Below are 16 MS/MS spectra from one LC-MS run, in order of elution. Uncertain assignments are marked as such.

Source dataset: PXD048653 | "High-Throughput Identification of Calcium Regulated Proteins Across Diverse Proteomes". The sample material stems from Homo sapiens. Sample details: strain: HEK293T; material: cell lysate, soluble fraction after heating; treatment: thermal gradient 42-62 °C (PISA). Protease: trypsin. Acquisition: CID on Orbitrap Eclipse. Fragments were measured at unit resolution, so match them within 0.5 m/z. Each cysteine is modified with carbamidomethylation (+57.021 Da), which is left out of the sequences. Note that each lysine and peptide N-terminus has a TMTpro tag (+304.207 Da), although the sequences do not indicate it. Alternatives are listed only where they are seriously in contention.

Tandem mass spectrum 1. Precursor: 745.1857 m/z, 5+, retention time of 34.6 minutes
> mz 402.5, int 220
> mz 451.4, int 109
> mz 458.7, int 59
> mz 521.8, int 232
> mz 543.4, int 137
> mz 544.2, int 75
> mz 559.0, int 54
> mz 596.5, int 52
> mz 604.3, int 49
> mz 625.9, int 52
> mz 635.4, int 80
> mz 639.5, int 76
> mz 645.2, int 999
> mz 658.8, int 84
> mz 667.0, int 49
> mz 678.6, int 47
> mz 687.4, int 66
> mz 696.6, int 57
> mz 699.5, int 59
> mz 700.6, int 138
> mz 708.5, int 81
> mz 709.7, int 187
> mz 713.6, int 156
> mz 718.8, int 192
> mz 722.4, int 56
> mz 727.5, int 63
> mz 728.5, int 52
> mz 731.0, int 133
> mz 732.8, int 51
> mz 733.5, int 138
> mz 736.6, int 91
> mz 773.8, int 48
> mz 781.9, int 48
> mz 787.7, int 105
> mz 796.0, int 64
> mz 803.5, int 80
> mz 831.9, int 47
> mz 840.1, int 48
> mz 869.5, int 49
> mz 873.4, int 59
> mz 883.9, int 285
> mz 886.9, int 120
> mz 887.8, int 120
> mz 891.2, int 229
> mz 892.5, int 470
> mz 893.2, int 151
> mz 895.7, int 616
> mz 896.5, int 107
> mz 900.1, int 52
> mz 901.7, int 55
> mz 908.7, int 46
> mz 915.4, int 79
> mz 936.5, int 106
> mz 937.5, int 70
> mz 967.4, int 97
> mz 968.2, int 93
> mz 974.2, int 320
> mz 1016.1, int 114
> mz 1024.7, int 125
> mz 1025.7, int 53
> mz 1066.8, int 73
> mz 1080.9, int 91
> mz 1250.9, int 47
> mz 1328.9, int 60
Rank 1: RVQDLSAGGQGSLTDSGPERRPEGPGAQAPSSPR
Confidence: 90%
Intensity explained: 36%
Matched peaks: 645.2 [y19+++], 974.2 [y30+++], 883.9 [y27+++], 402.5 [b4++], 543.4 [y5], 731.0 [b12++], 1024.7 [y11 or y20++], 936.5 [y29+++], 787.7 [b13++], 1080.9 [b19++], 658.8 [b10++], 803.5 [b4], 687.4 [b11++], 625.9 [y13++], 1250.9 [y13]

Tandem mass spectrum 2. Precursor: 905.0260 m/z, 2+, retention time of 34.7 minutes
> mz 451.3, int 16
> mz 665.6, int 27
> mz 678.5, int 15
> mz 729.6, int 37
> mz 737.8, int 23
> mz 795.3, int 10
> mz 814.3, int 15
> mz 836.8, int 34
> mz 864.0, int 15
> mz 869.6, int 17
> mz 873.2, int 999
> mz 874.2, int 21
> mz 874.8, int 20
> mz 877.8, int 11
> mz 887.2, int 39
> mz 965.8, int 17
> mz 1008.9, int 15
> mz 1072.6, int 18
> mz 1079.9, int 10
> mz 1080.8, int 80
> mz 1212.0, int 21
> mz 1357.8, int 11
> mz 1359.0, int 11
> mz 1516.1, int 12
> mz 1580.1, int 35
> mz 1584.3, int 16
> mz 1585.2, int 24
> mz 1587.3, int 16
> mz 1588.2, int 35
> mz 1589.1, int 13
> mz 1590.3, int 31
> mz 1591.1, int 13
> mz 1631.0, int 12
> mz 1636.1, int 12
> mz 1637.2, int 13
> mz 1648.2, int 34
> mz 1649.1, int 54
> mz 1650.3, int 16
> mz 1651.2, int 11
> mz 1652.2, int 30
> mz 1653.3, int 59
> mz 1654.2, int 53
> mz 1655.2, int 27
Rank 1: KVEDMM[Oxidation]K
Confidence: 65%
Alternatives: KVEDM[Oxidation]MK, probability 25%
Matched peaks, assuming the first: 1080.8 [b4], 729.6 [y3], 836.8 [b2], 737.8 [b1], 1212.0 [b5]

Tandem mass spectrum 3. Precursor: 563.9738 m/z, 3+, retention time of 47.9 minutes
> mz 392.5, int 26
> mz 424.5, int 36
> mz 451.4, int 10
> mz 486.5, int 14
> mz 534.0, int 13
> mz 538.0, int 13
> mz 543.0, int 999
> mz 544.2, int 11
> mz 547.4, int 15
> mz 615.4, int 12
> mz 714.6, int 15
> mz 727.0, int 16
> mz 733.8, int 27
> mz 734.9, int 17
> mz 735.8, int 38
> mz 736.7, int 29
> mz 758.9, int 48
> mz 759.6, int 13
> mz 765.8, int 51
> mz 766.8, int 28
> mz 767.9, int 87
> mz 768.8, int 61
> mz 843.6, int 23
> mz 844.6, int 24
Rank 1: YFVEAGAM[Oxidation]AVRR
Confidence: 90%
Intensity explained: 4%
Matched peaks: 424.5 [y8++], 843.6 [b4]

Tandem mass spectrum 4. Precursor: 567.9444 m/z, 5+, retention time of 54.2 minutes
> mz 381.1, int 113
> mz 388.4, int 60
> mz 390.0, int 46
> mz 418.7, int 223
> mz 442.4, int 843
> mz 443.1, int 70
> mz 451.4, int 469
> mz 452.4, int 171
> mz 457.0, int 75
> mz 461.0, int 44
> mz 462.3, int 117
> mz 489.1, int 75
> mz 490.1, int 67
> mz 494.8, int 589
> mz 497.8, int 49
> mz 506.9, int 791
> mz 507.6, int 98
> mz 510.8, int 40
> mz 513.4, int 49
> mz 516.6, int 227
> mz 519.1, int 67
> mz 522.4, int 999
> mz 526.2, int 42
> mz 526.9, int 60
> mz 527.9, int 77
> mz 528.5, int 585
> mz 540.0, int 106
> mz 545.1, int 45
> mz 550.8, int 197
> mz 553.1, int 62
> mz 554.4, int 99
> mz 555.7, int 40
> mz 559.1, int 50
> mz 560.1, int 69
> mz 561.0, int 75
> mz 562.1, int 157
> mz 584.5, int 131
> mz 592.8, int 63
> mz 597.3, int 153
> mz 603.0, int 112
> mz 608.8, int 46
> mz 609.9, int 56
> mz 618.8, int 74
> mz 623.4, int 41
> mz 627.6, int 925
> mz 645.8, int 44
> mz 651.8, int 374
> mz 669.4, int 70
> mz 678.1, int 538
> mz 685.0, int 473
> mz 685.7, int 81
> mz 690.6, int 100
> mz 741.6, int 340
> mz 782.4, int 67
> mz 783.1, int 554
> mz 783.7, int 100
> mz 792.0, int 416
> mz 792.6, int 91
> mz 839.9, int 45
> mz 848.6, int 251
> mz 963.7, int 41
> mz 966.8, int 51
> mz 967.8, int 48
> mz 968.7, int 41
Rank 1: SVKEDSNLTLQEKK
Confidence: 99%
Intensity explained: 37%
Matched peaks: 442.4 [y2++], 506.9 [y3++], 678.1 [y6++], 685.0 [b7++], 451.4 [y1], 792.0 [b9++ or y8++], 741.6 [b8++], 848.6 [b10++], 452.4 [y1 M+1], 584.5 [b5++], 462.3 [b3++]

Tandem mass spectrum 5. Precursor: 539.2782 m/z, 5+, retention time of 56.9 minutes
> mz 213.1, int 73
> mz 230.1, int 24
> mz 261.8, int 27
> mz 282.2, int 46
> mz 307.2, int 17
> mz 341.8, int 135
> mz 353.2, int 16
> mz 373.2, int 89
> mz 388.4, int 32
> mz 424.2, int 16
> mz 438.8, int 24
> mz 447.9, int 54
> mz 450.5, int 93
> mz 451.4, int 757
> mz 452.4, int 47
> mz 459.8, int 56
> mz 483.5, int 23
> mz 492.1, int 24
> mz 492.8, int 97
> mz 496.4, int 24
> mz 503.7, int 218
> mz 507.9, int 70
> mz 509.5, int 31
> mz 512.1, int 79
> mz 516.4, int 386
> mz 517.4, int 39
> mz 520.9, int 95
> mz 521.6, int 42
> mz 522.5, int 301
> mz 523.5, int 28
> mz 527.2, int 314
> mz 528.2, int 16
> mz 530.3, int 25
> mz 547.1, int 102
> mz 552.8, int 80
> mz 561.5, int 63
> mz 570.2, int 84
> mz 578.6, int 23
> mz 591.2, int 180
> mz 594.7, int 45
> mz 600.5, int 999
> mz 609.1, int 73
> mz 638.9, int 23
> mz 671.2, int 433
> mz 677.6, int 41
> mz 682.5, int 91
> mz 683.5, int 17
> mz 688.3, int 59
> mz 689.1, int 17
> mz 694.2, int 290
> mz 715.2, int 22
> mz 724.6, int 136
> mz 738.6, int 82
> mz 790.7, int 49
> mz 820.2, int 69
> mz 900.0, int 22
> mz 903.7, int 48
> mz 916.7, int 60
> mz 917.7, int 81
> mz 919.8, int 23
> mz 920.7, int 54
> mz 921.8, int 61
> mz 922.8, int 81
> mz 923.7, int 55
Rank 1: RFVFHQEQVYCPDCAK
Confidence: 95%
Intensity explained: 49%
Matched peaks: 600.5 [b11+++], 451.4 [y1], 671.2 [b13+++], 522.5 [y2], 724.6 [b14+++], 341.8 [y3++], 547.1 [b10+++], 492.8 [b9+++], 682.5 [y3], 738.6 [b9++], 820.2 [b10++], 452.4 [y1 M+1], 523.5 [y2 M+1], 900.0 [b11++], 683.5 [y3 M+1]

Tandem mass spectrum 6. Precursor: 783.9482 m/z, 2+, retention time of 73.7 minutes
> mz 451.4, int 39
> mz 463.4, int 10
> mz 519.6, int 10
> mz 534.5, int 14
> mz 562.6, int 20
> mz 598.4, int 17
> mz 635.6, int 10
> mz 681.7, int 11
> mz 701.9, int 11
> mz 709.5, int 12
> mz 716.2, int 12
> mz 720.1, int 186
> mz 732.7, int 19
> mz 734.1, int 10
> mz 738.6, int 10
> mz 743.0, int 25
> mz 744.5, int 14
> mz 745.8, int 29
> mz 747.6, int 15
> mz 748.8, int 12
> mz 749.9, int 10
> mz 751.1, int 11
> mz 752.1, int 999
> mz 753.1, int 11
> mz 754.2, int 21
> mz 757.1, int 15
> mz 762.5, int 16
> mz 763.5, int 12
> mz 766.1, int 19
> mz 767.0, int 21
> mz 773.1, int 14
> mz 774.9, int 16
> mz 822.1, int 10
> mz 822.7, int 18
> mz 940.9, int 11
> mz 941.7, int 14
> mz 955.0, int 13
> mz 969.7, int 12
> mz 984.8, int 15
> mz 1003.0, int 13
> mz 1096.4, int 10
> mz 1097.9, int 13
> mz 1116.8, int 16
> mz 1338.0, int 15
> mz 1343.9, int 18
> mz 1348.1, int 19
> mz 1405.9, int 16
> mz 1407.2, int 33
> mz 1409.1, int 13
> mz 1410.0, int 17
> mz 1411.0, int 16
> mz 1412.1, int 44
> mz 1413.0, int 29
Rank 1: ASVM[Oxidation]LFM[Oxidation]K
Confidence: 90%
Intensity explained: 3%
Matched peaks: 451.4 [y1], 745.8 [y3]

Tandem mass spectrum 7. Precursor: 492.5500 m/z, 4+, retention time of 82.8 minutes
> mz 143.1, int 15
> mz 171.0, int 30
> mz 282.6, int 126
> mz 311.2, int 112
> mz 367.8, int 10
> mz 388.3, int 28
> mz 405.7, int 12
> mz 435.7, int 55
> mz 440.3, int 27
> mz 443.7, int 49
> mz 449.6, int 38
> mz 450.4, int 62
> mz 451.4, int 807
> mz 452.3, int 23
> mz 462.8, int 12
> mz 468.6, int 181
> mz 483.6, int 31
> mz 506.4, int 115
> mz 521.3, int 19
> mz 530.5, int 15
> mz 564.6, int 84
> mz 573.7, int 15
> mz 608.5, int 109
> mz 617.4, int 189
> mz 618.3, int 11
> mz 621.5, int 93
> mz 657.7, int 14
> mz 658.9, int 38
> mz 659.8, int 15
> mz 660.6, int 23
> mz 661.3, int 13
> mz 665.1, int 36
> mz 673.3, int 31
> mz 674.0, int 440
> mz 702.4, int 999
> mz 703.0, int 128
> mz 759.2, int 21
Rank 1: EQLRDISSIGLK
Confidence: 99%
Intensity explained: 75%
Matched peaks: 702.4 [b10++], 451.4 [y1], 674.0 [b9++], 617.4 [b8++], 282.6 [y2++], 311.2 [y3++], 608.5 [b8-H2O++], 621.5 [y3], 564.6 [y2], 665.1 [b9-H2O++], 452.3 [y1 M+1]

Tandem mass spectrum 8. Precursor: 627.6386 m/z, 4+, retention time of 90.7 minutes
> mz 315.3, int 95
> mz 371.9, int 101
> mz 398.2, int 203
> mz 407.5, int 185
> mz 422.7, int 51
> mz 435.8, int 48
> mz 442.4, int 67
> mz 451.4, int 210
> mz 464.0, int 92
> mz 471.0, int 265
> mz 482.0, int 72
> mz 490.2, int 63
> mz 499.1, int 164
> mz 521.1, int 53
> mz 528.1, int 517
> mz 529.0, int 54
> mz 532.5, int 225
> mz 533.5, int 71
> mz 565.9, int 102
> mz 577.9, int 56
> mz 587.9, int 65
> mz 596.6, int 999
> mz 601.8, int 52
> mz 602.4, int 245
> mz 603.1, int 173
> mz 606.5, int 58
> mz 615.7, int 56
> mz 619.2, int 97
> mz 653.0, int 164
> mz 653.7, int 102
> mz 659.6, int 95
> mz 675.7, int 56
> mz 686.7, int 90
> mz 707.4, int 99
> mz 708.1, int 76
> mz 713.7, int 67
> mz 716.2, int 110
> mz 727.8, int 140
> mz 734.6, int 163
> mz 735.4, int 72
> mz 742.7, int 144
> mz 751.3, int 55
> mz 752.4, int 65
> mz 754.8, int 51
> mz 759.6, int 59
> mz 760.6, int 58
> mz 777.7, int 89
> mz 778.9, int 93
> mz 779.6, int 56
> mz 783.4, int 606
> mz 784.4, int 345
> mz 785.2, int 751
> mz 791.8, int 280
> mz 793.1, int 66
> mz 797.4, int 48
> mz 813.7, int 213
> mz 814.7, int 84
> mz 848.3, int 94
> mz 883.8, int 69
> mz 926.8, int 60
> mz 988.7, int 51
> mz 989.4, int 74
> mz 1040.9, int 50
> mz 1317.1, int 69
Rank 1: NIPLALNYIHNGKK
Confidence: 99%
Intensity explained: 52%
Matched peaks: 596.6 [y5++], 528.1 [y4++ or y8+++], 791.8 [y8++], 471.0 [y3++], 602.4 [b8++], 532.5 [b2], 813.7 [b5], 451.4 [y1], 407.5 [b5++], 653.0 [y6++], 734.6 [y7++], 742.7 [b4], 727.8 [b10++], 565.9 [y9+++], 371.9 [b4++], 315.3 [b3++], 848.3 [y9++], 464.0 [b6++], 686.7 [b13+++], 814.7 [b5 M+1], 533.5 [b2 M+1], 1317.1 [b9], 490.2 [y7+++], 926.8 [b6], 521.1 [b7++], 988.7 [y12++], 1040.9 [b7]

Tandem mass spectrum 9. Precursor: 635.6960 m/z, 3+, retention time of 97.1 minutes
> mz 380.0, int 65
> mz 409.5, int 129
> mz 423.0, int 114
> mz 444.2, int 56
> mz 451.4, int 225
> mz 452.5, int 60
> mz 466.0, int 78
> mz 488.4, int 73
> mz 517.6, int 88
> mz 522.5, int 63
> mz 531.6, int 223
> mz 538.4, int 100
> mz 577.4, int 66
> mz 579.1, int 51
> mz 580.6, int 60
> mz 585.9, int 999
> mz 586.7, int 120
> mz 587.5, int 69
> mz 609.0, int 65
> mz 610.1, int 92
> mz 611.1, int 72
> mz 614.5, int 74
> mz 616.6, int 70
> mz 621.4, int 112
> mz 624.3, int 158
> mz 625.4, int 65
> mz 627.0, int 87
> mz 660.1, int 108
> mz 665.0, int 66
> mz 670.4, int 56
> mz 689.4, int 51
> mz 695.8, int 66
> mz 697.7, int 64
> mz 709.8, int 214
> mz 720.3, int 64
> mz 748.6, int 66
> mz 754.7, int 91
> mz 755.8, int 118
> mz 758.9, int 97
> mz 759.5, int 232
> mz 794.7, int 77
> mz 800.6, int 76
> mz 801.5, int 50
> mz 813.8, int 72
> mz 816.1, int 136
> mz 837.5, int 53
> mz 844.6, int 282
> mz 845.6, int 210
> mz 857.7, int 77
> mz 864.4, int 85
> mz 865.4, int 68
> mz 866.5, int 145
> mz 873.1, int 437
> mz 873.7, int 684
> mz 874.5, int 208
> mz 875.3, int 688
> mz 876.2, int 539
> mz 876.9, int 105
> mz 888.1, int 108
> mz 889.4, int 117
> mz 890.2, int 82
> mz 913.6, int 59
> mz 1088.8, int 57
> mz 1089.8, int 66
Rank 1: NRLELMPCVVLTR
Confidence: 90%
Intensity explained: 15%
Matched peaks: 844.6 [y7], 531.6 [b6++], 709.8 [b9++], 409.5 [b4++], 423.0 [y7++], 660.1 [b8++], 758.9 [b10++], 587.5 [y5], 913.6 [b5-NH3], 1088.8 [y9], 670.4 [b3-H2O]

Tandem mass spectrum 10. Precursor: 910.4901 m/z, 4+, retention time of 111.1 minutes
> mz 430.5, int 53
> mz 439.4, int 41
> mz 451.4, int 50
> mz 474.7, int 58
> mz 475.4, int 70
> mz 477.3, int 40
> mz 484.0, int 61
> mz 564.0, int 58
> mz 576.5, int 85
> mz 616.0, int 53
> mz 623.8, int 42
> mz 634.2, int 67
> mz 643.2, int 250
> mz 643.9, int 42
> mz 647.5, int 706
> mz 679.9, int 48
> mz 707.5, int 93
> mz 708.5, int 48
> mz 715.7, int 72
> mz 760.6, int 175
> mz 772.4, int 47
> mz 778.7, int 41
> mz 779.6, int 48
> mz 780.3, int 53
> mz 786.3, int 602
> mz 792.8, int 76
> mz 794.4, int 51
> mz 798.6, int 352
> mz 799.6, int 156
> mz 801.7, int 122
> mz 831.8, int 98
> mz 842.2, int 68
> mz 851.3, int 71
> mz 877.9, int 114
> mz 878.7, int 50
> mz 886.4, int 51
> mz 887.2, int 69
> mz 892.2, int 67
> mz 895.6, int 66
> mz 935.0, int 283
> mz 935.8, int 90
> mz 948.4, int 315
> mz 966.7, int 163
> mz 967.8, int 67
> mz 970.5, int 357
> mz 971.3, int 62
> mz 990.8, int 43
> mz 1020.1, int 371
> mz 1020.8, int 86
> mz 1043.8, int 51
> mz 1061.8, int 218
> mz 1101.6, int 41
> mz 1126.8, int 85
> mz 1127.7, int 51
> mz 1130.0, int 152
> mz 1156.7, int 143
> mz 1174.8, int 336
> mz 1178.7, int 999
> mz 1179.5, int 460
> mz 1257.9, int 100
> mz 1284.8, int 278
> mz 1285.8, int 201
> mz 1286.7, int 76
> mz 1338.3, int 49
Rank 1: GDVMSTACGTPGYVAPEVLAQKPYSK
Confidence: 99%
Intensity explained: 37%
Matched peaks: 1020.1 [y13++], 970.5 [y12++], 798.6 [y4], 935.0 [b16++ or y11++], 1284.8 [b10], 643.2 [b10++], 1285.8 [b10 M+1], 966.7 [b7], 799.6 [y4 M+1], 1130.0 [y15++], 801.7 [b13++], 707.5 [b4], 576.5 [b3], 1126.8 [b8], 715.7 [y7++], 967.8 [b7 M+1], 895.6 [b6], 616.0 [y5++], 1127.7 [b8 M+1], 794.4 [b5], 451.4 [y1], 708.5 [b4 M+1], 1101.6 [y14++], 477.3 [b2]

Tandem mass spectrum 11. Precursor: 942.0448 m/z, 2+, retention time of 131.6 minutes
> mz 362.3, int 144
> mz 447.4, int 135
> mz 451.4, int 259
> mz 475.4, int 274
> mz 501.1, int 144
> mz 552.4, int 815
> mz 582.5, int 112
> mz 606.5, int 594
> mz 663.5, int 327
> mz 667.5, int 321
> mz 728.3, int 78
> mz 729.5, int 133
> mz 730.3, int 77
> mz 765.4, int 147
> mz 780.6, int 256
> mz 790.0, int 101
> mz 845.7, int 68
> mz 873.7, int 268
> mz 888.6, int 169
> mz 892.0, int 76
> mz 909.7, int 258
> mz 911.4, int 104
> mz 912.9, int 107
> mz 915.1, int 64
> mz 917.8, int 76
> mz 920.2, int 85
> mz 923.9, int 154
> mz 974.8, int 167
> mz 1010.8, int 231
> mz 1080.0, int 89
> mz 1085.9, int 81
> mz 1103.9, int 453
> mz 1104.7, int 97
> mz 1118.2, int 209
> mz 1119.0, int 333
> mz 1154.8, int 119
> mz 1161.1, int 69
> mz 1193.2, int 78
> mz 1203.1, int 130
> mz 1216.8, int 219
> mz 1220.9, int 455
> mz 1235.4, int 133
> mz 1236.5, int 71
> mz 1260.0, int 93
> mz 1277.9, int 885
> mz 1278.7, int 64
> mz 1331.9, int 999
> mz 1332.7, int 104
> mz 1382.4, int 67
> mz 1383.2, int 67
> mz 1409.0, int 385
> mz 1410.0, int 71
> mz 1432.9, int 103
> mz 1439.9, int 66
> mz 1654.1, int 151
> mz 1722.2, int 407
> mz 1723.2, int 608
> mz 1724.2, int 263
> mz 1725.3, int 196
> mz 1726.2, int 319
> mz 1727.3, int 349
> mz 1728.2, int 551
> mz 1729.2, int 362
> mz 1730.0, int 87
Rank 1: GLMGPLTELDTK
Confidence: 99%
Intensity explained: 54%
Matched peaks: 1331.9 [b10], 1277.9 [y9], 552.4 [y2], 606.5 [b3], 1220.9 [y8], 1103.9 [b8], 1409.0 [y10], 663.5 [b4], 667.5 [y3], 475.4 [b2], 873.7 [b6], 451.4 [y1], 909.7 [y5], 780.6 [y4], 1010.8 [y6], 1216.8 [b9], 974.8 [b7], 362.3 [b1], 447.4 [a2], 1432.9 [b11], 1104.7 [b8 M+1], 1410.0 [y10 M+1], 845.7 [a6]

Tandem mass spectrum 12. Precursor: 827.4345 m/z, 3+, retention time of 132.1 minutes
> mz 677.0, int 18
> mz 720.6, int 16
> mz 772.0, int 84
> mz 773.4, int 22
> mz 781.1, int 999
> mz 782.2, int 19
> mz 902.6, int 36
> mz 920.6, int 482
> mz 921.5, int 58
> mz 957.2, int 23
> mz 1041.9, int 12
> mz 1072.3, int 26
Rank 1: LAGQEGLVEM[Oxidation]VLLM[Oxidation]EPGAMR
Confidence: 30%
Alternatives: LAGQEGLVEM[Oxidation]VLLMEPGAM[Oxidation]R, probability 25%
Matched peaks, assuming the first: 781.1 [b12++], 920.6 [y8], 772.0 [b12-H2O++], 921.5 [y8 M+1]

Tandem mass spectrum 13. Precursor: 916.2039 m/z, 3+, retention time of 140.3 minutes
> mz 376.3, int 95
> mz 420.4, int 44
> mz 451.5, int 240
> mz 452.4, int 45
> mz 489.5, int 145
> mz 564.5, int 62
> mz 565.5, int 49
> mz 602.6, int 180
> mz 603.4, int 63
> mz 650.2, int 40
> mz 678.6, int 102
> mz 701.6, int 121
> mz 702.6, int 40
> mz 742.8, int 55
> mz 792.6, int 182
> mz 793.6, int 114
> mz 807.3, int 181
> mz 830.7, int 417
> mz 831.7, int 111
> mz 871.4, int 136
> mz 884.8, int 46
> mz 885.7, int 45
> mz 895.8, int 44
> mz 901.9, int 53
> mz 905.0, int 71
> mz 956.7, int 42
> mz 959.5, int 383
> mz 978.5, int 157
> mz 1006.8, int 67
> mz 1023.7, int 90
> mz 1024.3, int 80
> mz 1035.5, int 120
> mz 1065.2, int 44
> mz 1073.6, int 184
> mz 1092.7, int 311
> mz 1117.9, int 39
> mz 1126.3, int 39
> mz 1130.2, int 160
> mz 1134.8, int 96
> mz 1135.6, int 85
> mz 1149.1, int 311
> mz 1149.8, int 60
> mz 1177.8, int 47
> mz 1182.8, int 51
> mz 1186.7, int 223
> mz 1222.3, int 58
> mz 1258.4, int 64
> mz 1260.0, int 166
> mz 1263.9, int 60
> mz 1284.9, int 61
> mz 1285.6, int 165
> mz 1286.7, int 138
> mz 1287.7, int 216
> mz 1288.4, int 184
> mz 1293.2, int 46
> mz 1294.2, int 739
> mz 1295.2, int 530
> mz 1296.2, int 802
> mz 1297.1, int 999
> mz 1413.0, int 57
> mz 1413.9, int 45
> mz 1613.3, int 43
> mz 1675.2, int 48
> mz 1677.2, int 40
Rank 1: ALIVEPSRELAEQTLNNIK
Confidence: 99%
Intensity explained: 38%
Matched peaks: 830.7 [b5], 959.5 [y14++], 1149.1 [b18++], 451.5 [y1], 792.6 [y4], 807.3 [b12++], 602.6 [b3], 978.5 [b15++], 489.5 [b2], 871.4 [b13++], 701.6 [b4], 1035.5 [b16++], 793.6 [y4 M+1], 831.7 [b5 M+1], 678.6 [y3], 1134.8 [y7], 376.3 [b1], 1023.7 [y15++], 1006.8 [y6], 603.4 [b3 M+1], 564.5 [y2], 1263.9 [y8], 1413.0 [b10], 742.8 [b11++], 452.4 [y1 M+1], 1413.9 [b10 M+1], 702.6 [b4 M+1]

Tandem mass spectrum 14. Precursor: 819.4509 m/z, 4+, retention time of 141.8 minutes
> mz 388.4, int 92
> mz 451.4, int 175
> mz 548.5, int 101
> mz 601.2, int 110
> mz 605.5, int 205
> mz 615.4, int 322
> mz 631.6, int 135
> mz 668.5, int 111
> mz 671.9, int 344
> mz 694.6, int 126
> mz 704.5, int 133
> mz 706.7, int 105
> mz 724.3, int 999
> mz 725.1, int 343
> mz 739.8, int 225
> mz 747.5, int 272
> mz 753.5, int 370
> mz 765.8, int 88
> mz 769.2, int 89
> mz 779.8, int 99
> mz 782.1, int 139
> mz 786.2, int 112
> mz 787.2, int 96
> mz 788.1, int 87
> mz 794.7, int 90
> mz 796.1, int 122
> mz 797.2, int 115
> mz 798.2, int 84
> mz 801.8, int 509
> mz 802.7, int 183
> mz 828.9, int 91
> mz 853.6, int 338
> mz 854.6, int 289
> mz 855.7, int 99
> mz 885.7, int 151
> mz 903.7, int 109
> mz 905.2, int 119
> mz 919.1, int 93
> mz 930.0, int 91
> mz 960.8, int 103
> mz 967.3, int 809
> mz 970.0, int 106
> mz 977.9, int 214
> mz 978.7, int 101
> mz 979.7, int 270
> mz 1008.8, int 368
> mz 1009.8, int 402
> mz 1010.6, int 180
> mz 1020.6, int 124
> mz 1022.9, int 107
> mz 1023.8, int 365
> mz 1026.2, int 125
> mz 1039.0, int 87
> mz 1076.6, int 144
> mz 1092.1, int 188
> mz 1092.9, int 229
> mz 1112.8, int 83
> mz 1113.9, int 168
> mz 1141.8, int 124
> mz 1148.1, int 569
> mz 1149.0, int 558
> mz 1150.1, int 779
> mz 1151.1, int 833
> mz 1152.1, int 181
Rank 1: FQNVADLHLYLYSAKAQVSGQSAR
Confidence: 99%
Intensity explained: 22%
Matched peaks: 967.3 [y15++], 753.5 [b10++], 1023.8 [y16++], 615.4 [b8++], 747.5 [y12++], 979.7 [b6], 1092.9 [b7], 605.5 [y6], 704.5 [y7], 694.6 [b3], 903.7 [y9]

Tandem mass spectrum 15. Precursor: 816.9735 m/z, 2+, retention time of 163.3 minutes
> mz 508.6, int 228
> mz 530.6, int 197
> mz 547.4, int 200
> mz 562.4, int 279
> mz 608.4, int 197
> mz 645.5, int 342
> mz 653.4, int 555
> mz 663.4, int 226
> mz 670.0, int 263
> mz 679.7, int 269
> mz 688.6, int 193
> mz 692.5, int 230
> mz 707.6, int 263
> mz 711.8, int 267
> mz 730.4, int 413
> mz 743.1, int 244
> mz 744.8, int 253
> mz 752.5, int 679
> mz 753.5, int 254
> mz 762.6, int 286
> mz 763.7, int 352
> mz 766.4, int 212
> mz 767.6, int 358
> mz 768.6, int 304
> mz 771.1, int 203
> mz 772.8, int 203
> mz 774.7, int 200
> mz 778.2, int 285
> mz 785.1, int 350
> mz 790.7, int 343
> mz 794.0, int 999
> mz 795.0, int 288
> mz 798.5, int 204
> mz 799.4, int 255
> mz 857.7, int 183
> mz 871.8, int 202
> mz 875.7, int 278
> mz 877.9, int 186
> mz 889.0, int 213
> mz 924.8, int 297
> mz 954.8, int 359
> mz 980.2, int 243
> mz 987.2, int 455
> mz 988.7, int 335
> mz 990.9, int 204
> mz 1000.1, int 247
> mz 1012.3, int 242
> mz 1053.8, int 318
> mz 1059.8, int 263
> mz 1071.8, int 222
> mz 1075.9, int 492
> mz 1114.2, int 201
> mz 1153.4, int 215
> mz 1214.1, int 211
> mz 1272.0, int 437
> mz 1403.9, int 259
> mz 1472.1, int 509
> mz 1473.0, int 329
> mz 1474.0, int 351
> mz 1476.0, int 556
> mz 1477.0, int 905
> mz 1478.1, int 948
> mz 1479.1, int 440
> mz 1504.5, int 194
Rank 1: GPVSLLSLWSNR
Confidence: 90%
Intensity explained: 17%
Matched peaks: 1075.9 [y9], 1272.0 [y11], 645.5 [b4], 988.7 [y8], 1053.8 [b8-H2O], 762.6 [y6], 562.4 [y4], 875.7 [y7], 1071.8 [b8], 871.8 [b6], 530.6 [a3], 857.7 [y7-H2O]

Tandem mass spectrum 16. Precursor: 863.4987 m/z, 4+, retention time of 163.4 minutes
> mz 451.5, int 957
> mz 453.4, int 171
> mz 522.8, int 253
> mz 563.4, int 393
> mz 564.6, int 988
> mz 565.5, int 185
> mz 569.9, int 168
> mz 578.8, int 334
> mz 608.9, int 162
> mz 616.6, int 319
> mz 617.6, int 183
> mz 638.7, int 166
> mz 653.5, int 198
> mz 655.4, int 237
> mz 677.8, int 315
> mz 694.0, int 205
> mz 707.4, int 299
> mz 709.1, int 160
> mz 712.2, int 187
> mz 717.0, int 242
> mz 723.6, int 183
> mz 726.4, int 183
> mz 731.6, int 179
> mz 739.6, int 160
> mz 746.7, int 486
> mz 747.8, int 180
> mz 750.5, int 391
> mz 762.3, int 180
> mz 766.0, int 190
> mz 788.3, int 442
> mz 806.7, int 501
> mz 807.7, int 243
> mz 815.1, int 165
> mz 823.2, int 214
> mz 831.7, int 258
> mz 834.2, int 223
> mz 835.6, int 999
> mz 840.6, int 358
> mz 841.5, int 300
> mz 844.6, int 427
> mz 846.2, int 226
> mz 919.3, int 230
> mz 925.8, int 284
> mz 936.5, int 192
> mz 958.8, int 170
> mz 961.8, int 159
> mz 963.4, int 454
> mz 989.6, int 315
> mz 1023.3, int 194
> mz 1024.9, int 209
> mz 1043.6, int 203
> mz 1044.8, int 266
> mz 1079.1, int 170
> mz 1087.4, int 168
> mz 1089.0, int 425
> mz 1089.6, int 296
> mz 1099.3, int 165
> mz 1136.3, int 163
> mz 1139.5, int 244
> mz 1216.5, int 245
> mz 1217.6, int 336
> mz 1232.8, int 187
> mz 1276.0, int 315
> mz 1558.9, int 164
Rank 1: CIPALDSLTPANEDQKIGIEIIK
Confidence: 99%
Intensity explained: 29%
Matched peaks: 564.6 [y2], 451.5 [y1], 806.7 [y4], 746.7 [b4], 1089.0 [y14++], 677.8 [y3], 1276.0 [b9], 1139.5 [y15++], 807.7 [y4 M+1], 565.5 [y2 M+1], 726.4 [y14+++], 747.8 [b4 M+1], 958.8 [y6-H2O or y21+++]